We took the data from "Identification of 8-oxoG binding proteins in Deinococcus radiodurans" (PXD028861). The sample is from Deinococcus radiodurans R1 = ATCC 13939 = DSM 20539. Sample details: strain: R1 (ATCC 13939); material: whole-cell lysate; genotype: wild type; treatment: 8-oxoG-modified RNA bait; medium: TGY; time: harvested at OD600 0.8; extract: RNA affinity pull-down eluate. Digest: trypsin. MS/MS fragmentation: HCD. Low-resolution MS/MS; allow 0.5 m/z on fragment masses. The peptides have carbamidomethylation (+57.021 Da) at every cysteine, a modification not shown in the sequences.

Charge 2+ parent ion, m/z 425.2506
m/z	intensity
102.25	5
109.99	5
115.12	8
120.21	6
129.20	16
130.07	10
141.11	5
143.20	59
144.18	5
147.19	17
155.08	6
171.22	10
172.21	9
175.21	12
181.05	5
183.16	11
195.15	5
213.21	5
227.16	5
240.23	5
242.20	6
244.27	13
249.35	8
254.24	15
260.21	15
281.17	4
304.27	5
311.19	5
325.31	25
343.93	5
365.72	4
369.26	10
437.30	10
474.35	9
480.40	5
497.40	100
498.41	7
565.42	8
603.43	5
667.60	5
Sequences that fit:
- (pyro)-QAGIPRPK: almost certain, 99%
Modifications: cyclisation to pyroglutamate on the N-terminus
Theoretical neutral mass: 848.4868 Da
Precursor mass error: -0.2 ppm
Share of listed intensity explained: 42%
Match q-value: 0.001
Protein's organism: Deinococcus radiodurans
Peak annotations:
102.25	5	?
109.99	5	?
115.12	8	?
120.21	6	?
129.20	16	y1-H2O+
130.07	10	?
141.11	5	?
143.20	59	?
144.18	5	?
147.19	17	y1+
155.08	6	a2+
171.22	10	?
172.21	9	?
175.21	12	?
181.05	5	?
183.16	11	b2+
195.15	5	?
213.21	5	?
227.16	5	y2-NH3+
240.23	5	b3+
242.20	6	?
244.27	13	y2+
249.35	8	y4++
254.24	15	?
260.21	15	?
281.17	4	?
304.27	5	?
311.19	5	?
325.31	25	?
343.93	5	?
365.72	4	?
369.26	10	?
437.30	10	?
474.35	9	?
480.40	5	y4-NH3+
497.40	100	y4+
498.41	7	y4+ isotope
565.42	8	?
603.43	5	?
667.60	5	y6+